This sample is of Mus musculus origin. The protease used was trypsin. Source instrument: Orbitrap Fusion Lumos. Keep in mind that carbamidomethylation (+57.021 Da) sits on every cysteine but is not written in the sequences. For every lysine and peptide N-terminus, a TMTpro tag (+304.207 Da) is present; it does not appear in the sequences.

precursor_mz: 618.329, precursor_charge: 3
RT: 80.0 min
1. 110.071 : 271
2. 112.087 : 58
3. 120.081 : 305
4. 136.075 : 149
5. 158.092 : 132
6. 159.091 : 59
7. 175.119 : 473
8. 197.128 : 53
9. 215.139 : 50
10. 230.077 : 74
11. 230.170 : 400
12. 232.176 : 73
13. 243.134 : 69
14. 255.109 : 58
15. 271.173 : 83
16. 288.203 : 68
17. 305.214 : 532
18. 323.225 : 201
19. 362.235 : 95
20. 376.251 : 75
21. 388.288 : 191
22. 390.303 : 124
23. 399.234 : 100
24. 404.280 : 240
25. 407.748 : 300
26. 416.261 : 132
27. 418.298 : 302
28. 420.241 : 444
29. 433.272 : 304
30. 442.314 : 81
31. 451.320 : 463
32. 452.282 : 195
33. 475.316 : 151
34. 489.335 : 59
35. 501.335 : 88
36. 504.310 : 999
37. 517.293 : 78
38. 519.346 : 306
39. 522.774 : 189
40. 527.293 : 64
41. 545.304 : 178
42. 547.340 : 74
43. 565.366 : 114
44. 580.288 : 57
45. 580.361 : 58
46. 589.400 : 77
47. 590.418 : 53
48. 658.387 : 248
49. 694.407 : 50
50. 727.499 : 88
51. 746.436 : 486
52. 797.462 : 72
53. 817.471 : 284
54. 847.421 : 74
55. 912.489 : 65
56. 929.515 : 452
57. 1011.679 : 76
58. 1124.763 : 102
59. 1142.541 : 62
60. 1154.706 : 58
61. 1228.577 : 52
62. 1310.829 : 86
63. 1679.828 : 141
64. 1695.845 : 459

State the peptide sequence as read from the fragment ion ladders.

From precursor m/z 618.329 and charge 3+, the neutral mass comes to 1851.965 Da.

In the y series, reading runs from the C-terminus and begins at water plus a proton (19.018):
y1 175.119: +156.101 = R
y2 288.203: +113.084 = L/I
y3 416.261: +128.058 = Q
y4 545.304: +129.043 = E
y5 658.387: +113.083 = L/I
y7 929.515: +271.128 = a gap that fits D + R (order open)
Gap from the last y ion to MH+: 923.46 = an unread stretch

b series, reading in from the N-terminus, initial value a proton (1.007):
b1 452.282: +451.275 = F with the terminal +304.21
b2 565.366: +113.084 = L/I
b3 694.407: +129.041 = E

b 694.407 plus y 929.515 differs from the neutral mass plus two protons by 230.06 = a gap consistent with D + D

Putting the steps together: FLE[gap 230.06][gap 271.128]LEQLR. This is not a full sequence. Any L could be I.

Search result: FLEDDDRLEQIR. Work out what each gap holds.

Gap 230.06 -> DD (230.054)
Gap 271.128 -> DR (271.128)
The whole peptide comes to 1851.965 Da, against 1851.965 measured.

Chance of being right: 0.99
Annotation:
112.087	imm R-NH3
120.081	imm F
158.092	y(1)-NH3
175.119	y(1)
271.173	y(2)-NH3
288.203	y(2)
305.214	intact tag
399.234	y(3)-NH3
407.748	y(6)++
416.261	y(3)
452.282	b(1)
522.774	y(8)++
527.293	y(4)-H2O
545.304	y(4)
565.366	b(2)
580.288	y(9)++
658.387	y(5)
694.407	b(3)
797.462	y(6)-NH3
912.489	y(7)-NH3
929.515	y(7)
1142.541	y(9)-NH3